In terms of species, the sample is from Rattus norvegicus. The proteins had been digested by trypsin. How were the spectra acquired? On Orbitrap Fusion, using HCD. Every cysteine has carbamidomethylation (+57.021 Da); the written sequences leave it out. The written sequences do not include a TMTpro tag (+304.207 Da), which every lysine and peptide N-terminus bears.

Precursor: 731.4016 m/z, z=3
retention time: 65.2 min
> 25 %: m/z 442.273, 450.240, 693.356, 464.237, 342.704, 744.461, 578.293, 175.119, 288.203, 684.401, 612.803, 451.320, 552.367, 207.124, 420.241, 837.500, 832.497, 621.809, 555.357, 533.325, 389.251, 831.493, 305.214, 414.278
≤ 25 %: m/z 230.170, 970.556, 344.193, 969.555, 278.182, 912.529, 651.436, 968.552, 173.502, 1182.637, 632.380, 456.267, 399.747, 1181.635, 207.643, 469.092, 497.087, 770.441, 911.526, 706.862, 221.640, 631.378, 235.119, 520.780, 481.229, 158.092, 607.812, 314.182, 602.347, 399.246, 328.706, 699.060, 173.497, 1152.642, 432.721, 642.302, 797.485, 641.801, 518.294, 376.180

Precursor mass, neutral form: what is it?
The expression (m/z − 1.00728) × 3 evaluates to 2191.183 Da.

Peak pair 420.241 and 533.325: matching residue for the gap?
The gap is 113.084, which matches leucine or isoleucine (L/I), residue mass 113.084.

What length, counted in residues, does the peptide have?
Number of residues: 14.

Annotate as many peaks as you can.
451.32: y(1)+, 552.37: y(2)+, 651.44: y(3)+, 837.50: y(5)+, 1152.64: y(8)+, 420.24: b(1)+, 533.33: b(2)+, 693.36: b(3)+, 464.24: b(5)++, 520.78: b(6)++, 578.29: b(7)++, 621.81: b(8)++, 706.86: b(10)++, 612.80: b(8)-H2O++, 305.21: intact tag

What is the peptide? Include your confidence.
DICPHLDSIGEVTK - 99%